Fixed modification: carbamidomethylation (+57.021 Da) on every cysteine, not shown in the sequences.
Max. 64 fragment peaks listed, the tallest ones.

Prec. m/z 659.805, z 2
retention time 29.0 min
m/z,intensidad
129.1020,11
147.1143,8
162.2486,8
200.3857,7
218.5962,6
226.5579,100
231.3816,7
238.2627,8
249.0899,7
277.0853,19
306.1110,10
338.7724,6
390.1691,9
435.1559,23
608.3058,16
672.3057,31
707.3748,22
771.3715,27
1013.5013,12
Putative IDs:
* SAM[+15.9949]EIVGYGM[+15.9949]TK | 0.90
Calculated mass: 1317.5945 Da
Explained intensity: 50%
Protein: Thiolase-like protein (FOMPIDRAFT_1124121, S8E890)
Precursor neutral mass: 1317.595 Da
Peak assignments: 672.3057 -> y6 | 771.3715 -> y7 | 435.1559 -> b4 | 707.3748 -> y7-64 | 608.3058 -> y6-64 | 1013.5013 -> y9 | 129.1020 -> y1-18 | 306.1110 -> b3 | 390.1691 -> int(M[+15.9949]EI) | 147.1143 -> y1

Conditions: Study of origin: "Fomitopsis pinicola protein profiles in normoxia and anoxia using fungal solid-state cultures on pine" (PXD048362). Sample from Fomitopsis pinicola. The proteins underwent trypsin digestion. Source instrument: Orbitrap Exploris 480.